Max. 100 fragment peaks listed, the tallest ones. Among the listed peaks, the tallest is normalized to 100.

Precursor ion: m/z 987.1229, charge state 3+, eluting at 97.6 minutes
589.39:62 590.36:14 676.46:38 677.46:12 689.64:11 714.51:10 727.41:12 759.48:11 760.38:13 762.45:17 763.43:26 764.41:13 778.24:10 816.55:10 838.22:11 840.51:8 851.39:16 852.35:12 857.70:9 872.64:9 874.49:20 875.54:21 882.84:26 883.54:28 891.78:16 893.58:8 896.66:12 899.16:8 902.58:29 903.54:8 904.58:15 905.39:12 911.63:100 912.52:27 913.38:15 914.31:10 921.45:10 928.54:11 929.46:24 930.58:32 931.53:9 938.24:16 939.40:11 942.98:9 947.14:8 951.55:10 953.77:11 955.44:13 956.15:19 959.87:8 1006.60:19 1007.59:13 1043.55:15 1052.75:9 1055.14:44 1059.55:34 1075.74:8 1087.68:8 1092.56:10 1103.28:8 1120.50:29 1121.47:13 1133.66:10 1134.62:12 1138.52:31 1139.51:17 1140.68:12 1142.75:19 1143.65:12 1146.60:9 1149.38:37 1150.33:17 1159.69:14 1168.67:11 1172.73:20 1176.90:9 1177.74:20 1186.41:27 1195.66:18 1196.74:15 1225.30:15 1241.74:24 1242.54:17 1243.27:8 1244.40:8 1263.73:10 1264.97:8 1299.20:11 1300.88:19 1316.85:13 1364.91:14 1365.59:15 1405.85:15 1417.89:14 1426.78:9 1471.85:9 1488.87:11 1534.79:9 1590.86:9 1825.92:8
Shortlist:
1) M(ox)VTEWGMSSLGPIQYEQDQSSPFLGR (0.65)
2) MVTEWGM(ox)SSLGPIQYEQDQSSPFLGR (0.30)
From protein: ATP-dependent zinc metalloprotease FtsH (ftsH, Q601M7)
Location: 580-605
Species: Mesomycoplasma hyopneumoniae
Fragment annotation for the leading candidate:
y5	589.39
y5 13C	590.36
y6	676.46
y6 13C	677.46
y7	763.43
y7 13C	764.41
y13++	778.24
b7	851.39
b16-H2O++	904.58
y16++	911.63
y9	1006.60
y9 13C	1007.59
y19++	1055.14
b10-H2O or y20++	1120.50
b20-H2O++	1133.66
y10	1134.62
b10	1138.52
b10 13C	1139.51
b20++	1142.75
y21++	1149.38
y11	1263.73
b24++	1364.91
y12	1426.78
b16	1825.92

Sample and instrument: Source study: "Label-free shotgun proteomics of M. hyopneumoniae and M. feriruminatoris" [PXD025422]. Species in the dataset: Mesomycoplasma hyopneumoniae 232 and Mycoplasma feriruminatoris. Recorded for this sample: strain: 232; material: cells; medium: Hayflick medium without glucose with 0.5% sodium pyruvate; time: 48 h growth. Protein cleavage by trypsin. The measurements used LTQ Orbitrap Velos as the mass spectrometer and CID for fragmentation. Fragment m/z values are accurate only to about 0.5.